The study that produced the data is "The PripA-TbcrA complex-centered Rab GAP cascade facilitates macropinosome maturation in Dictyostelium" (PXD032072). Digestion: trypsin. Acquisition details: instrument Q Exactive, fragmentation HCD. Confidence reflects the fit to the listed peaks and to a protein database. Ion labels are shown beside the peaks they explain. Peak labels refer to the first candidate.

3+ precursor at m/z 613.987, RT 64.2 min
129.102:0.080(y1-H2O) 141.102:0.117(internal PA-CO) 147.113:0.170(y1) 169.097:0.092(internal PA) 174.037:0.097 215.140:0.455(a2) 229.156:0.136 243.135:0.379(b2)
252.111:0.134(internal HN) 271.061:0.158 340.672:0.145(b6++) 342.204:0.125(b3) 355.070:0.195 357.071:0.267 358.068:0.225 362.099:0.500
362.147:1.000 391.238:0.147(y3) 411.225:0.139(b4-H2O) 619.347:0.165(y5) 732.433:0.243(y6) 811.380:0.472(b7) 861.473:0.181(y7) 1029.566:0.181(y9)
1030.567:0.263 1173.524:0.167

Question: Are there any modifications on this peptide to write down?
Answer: Negative.

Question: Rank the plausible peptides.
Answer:
1. LEVSHNMPAEILDMLK (prob. 0.99)

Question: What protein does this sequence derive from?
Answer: Polyphosphate kinase (ppkA, Q54BM7), residues 625 to 640.